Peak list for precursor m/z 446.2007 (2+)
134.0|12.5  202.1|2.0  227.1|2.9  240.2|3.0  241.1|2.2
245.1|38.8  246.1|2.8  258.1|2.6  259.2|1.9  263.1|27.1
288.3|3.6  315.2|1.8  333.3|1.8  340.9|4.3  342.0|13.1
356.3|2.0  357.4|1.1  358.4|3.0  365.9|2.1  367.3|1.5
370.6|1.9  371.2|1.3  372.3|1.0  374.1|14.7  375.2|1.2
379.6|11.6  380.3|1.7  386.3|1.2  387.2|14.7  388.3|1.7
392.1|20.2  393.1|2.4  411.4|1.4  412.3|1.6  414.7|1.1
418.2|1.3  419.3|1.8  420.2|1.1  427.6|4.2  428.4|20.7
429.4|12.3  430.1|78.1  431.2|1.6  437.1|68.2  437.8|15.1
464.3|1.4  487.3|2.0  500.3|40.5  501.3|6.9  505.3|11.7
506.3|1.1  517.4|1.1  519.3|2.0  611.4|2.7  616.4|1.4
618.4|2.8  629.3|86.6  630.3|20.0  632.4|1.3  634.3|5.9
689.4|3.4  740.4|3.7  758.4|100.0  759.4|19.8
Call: KEEIEED
Match confidence: confident
Calculated mass: 890.3869 Da; Error: -0.1 ppm; Bonds covered: 5 of 6; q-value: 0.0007; From protein: Preprotein translocase subunit YajC (yajC, A0AAX3H2M5); Protein's organism: Clostridioides difficile; Observed mass: 890.387 Da
Labelled peaks:
134.0|12.5[y1]  202.1|2.0[?]  227.1|2.9[?]  240.2|3.0[b2-H2O]  241.1|2.2[?]
245.1|38.8[y2-H2O]  246.1|2.8[?]  258.1|2.6[b2]  259.2|1.9[?]  263.1|27.1[y2]
288.3|3.6[?]  315.2|1.8[?]  333.3|1.8[?]  340.9|4.3[?]  342.0|13.1[?]
356.3|2.0[?]  357.4|1.1[?]  358.4|3.0[?]  365.9|2.1[?]  367.3|1.5[?]
370.6|1.9[?]  371.2|1.3[?]  372.3|1.0[?]  374.1|14.7[y3-H2O]  375.2|1.2[y3-H2O isotope]
379.6|11.6[b6²⁺]  380.3|1.7[?]  386.3|1.2[?]  387.2|14.7[b3]  388.3|1.7[b3 isotope]
392.1|20.2[y3]  393.1|2.4[y3 isotope]  411.4|1.4[?]  412.3|1.6[?]  414.7|1.1[?]
418.2|1.3[?]  419.3|1.8[?]  420.2|1.1[?]  427.6|4.2[?]  428.4|20.7[?]
429.4|12.3[?]  430.1|78.1[?]  431.2|1.6[?]  437.1|68.2[p-H2O²⁺]  437.8|15.1[?]
464.3|1.4[?]  487.3|2.0[?]  500.3|40.5[b4]  501.3|6.9[b4 isotope]  505.3|11.7[y4]
506.3|1.1[y4 isotope]  517.4|1.1[?]  519.3|2.0[?]  611.4|2.7[b5-H2O]  616.4|1.4[?]
618.4|2.8[?]  629.3|86.6[b5]  630.3|20.0[b5 isotope]  632.4|1.3[?]  634.3|5.9[y5]
689.4|3.4[?]  740.4|3.7[b6-H2O]  758.4|100.0[b6]  759.4|19.8[b6 isotope]

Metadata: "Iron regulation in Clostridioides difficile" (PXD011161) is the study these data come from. The biological source of the sample is Clostridioides difficile 050-P50-2011. The sample: material: cells (cytoplasmic proteome); genotype: wild type; treatment: high iron; dose: 15 µM iron; time: exponential growth phase; medium: Clostridium difficile minimal medium (CDMM). The peptides result from digestion with trypsin. Instrument: LTQ Orbitrap Elite; fragmentation: CID. Fragment masses are of low resolution, good to about 0.5 m/z.